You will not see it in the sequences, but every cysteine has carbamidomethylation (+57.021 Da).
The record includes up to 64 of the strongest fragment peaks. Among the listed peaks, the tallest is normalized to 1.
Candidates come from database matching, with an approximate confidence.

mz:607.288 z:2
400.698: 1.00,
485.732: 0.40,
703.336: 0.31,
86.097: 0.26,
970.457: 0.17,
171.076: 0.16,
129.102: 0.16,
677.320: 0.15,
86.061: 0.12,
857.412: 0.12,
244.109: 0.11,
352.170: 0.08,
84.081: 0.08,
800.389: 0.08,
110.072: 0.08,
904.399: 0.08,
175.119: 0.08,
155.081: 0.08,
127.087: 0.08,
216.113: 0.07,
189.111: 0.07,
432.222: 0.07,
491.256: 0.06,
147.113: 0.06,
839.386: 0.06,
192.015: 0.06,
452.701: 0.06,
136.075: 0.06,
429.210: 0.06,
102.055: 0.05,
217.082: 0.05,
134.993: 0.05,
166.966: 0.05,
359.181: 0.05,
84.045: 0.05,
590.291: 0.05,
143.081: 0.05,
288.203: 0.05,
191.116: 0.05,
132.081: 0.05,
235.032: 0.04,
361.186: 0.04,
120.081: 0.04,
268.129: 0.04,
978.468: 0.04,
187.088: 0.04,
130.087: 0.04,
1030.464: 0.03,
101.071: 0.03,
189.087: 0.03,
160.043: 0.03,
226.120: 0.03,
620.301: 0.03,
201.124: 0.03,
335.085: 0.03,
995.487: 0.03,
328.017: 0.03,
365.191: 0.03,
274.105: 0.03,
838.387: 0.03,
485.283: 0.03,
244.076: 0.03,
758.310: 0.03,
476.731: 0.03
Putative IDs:
- GWP[+15.9949]GPP[+15.9949]GTP[+15.9949]GSR - 40%
Precursor neutral mass: 1212.561 Da
What each peak is:
400.698 → y8++
485.732 → y10++
703.336 → y7
970.457 → y10
171.076 → int(P[+15.9949]G)
857.412 → y9
244.109 → b2
352.170 → y7++
800.389 → y8
175.119 → y1
155.081 → int(GP)
127.087 → int(GP-CO)
216.113 → a2
432.222 → y4
429.210 → y9++
590.291 → y6
143.081 → int(P[+15.9949]G-CO)
268.129 → int(P[+15.9949]GP)
476.731 → y10-H2O++

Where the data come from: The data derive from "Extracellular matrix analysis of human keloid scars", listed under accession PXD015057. Biological source: Homo sapiens. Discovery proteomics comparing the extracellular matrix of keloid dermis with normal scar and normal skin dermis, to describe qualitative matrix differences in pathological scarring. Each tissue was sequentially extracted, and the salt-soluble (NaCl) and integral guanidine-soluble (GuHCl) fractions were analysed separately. Conditions of this sample: material: dermis (de-epithelialized skin); extract: 0.5 M sodium chloride (loosely bound ECM fraction). Enzyme used for proteolysis: trypsin. For these measurements the instrument was Q Exactive.